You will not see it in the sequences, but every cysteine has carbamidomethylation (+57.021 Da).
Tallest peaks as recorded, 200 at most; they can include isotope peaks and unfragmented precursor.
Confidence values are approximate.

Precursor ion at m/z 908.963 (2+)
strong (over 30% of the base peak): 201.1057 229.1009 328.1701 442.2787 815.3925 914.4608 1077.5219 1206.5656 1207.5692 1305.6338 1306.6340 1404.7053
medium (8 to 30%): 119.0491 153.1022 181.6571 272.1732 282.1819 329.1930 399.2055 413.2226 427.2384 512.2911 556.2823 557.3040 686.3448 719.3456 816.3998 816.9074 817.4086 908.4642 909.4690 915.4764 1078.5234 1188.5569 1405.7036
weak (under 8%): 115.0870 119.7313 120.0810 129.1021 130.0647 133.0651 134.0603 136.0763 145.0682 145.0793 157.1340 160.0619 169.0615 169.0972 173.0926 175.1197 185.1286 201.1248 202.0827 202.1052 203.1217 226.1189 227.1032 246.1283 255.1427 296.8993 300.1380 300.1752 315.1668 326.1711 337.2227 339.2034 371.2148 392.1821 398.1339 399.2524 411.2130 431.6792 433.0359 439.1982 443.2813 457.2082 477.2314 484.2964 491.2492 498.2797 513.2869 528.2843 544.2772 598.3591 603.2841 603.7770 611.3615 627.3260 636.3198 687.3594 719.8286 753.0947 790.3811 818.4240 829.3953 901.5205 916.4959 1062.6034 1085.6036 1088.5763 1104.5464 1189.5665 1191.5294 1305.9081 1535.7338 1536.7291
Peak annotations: 136.0763 Imm-Y, 157.1340 a2, 169.0972 internal AP, 175.1197 y1, 185.1286 b2, 201.1057 internal PM-CO, 229.1009 internal PM, 255.1427 y2-NH3, 272.1732 y2, 282.1819 b3, 300.1380 internal APM, 328.1701 internal PMV, 329.1930 y3, 392.1821 internal VEY, 399.2055 internal APMV, 413.2226 b4, 427.2384 internal PMVV, 442.2787 y4, 443.2813 y4 isotope, 484.2964 a5, 491.2492 internal VVEY, 512.2911 b5, 556.2823 internal PMVVE, 557.3040 y5, 611.3615 b6, 686.3448 y6, 719.3456 internal PMVVEY, 815.3925 y7, 816.3998 y7 isotope, 914.4608 y8, 1077.5219 y9, 1078.5234 y9 isotope, 1188.5569 y10-H2O, 1189.5665 y10-H2O isotope, 1206.5656 y10, 1207.5692 y10 isotope, 1305.6338 y11, 1306.6340 y11 isotope, 1404.7053 y12, 1405.7036 y12 isotope, 1535.7338 y13, 1536.7291 y13 isotope
Top hit: IAPMVVEYVEEDIGPR
ID confidence: 0.99
Matched intensity: 76% | Bonds covered: 14 of 15 | Source protein: ATP synthase gamma chain (atpG, P9WPU9) | Residues: 202-217 | Organism: Mycobacterium tuberculosis

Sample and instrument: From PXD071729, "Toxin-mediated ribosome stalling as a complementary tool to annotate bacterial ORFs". Sample species: Mycobacterium tuberculosis H37Rv. The peptides result from digestion with trypsin. MS instrument: Orbitrap Eclipse.